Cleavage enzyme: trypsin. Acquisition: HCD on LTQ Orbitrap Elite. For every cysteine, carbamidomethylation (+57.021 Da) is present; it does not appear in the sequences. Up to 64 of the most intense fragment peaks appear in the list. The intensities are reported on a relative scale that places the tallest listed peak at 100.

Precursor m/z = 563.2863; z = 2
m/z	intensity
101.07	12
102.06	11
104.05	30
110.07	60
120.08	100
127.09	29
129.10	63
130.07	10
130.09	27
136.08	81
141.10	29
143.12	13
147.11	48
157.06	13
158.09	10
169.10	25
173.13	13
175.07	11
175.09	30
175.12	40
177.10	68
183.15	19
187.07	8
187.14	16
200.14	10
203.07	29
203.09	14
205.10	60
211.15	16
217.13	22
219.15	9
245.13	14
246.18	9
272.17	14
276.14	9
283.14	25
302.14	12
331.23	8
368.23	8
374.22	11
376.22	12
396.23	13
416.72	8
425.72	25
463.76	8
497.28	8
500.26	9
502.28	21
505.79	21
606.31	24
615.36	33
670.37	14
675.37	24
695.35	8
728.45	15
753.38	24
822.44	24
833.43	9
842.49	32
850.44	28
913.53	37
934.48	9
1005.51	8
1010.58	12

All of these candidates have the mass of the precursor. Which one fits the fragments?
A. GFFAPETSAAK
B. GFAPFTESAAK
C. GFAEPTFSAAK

The answer is B, GFAPFTESAAK. Count of matched b and y ions: 4 for A, 8 for B and 6 for C.

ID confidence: near certain, 99%
Assignments:
mz,ion
120.08,imm(F)
177.10,a(2)
129.10,y(1)-H2O
205.10,b(2)
147.11,y(1)
850.44,y(8)
130.09,y(1)-NH3
425.72,y(8)^2
606.31,y(6)
753.38,y(7)
376.22,y(4)
102.06,imm(E)
200.14,y(2)-H2O
276.14,b(3)
416.72,y(8)-H2O^2